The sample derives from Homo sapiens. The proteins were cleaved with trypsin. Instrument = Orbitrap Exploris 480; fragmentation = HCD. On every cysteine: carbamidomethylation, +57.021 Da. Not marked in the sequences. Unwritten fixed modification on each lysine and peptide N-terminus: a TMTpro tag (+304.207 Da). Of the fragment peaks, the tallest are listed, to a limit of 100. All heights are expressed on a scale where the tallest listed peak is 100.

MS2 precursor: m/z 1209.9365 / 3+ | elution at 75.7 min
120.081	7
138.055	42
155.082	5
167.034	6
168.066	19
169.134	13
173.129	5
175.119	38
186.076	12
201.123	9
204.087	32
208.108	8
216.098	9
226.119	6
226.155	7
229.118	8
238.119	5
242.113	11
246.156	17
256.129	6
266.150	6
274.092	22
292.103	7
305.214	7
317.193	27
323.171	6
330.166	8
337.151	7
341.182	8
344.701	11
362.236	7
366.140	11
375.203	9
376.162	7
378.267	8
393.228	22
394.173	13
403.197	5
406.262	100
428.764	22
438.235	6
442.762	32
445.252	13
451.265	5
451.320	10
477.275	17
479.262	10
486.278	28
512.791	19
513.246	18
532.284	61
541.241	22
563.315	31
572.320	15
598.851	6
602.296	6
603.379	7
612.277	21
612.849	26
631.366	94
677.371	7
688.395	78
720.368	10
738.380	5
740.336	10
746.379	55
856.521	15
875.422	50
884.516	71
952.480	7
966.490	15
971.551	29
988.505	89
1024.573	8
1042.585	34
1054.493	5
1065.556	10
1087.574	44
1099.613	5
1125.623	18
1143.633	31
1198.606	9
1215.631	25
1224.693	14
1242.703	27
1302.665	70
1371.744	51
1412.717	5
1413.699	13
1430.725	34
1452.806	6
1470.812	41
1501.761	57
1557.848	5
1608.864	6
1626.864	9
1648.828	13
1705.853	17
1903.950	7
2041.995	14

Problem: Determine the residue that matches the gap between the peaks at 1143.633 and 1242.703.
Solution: The gap comes to 99.070. The residue that fits is valine (V), residue mass 99.068.

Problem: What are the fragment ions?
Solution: [(406.26, "b1"), (988.51, "y9"), (688.40, "b4"), (884.52, "b6"), (1302.67, "y12"), (532.28, "y5"), (1501.76, "y14"), (746.38, "y7"), (1371.74, "b11"), (875.42, "y8"), (1087.57, "y10"), (1470.81, "b12"), (175.12, "y1"), (1430.73, "y13"), (1042.59, "b8"), (1143.63, "b9"), (971.55, "b7"), (1242.70, "b10"), (317.19, "y3"), (1215.63, "y11"), (1125.62, "b9-H2O"), (1705.85, "y16"), (246.16, "y2"), (856.52, "a6"), (1224.69, "b10-H2O"), (445.25, "y4"), (1648.83, "y15"), (1413.70, "y13-NH3"), (479.26, "internal PQGPV"), (1198.61, "y11-NH3"), (201.12, "internal TV"), (216.10, "internal QS"), (1626.86, "b14-H3PO4"), (378.27, "a1"), (1024.57, "b8-H2O"), (341.18, "internal GPVS"), (330.17, "internal TVE"), (229.12, "internal VE"), (120.08, "immonium F"), (603.38, "a3"), (305.21, "whole tag"), (952.48, "y18(2+)"), (1903.95, "y18"), (1452.81, "b12-H2O"), (602.30, "internal PTGFAQ"), (226.12, "internal PQ"), (256.13, "internal PTG"), (1412.72, "y13-H2O"), (403.20, "internal PTGF"), (1557.85, "b13"), (173.13, "internal TV-CO"), (155.08, "internal GP"), (238.12, "internal PTG-H2O")]

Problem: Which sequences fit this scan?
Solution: TPQGPVSATVEVSS(ph)PTGFAQSQVLEDVSQAAR (prob. 0.95)

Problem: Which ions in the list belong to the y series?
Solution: y1, y2, y3, y4, y5, y7, y8, y9, y10, y11, y12, y13, y14, y15, y16 and y18.

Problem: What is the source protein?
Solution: Synemin (SYNM, O15061), residues 1094 to 1125.